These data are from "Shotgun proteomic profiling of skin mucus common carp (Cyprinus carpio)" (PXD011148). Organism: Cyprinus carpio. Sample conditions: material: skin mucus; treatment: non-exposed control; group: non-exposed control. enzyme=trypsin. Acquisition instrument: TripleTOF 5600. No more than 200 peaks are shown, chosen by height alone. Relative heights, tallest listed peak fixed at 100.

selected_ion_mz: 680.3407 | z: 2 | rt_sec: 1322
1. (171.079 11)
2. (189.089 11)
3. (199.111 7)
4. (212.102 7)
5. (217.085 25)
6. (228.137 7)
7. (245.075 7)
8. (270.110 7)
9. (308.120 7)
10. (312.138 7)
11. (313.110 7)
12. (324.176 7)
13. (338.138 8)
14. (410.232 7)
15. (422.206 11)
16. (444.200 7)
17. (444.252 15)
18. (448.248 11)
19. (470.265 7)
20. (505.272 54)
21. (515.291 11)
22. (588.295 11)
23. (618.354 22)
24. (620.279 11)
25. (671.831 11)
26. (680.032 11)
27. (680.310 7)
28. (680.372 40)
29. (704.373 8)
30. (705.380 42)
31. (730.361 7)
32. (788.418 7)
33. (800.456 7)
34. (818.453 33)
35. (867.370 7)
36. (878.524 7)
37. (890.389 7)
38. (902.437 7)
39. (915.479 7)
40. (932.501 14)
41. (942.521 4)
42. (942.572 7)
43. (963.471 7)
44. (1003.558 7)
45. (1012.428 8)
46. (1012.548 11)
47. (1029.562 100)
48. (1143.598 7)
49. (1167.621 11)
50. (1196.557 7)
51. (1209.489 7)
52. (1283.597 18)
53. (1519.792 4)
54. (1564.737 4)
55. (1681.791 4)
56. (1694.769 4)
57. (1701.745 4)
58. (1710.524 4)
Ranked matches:
- SENPNLSIGETAK (secure)
Modified residues: none; Chemical formula: C56H94N16O23; Calculated monoisotopic mass: 1358.6678 Da; Precursor mass error: -0.7 ppm; Protein match: High mobility group protein B2 (LOC109066337, A0A8C2HEQ5); Protein positions: 139-151; Organism: Cyprinus carpio; Observed mass: 1358.667 Da; Stretches of unproven order: S1-E2, E10-K13
Peak annotations: 1029.56 = y10, 505.27 = y5, 705.38 = y7, 818.45 = y8, 217.09 = b2, 618.35 = y6, 932.50 = y9, 515.29 = y10++, 671.83 = precursor-NH3++, 189.09 = a2, 448.25 = y4, 1012.55 = y10-NH3, 228.14 = internal-NL, 313.11 = b3-H2O, 800.46 = y8-H2O, 915.48 = y9-NH3, 1143.60 = y11, 1196.56 = b12-NH3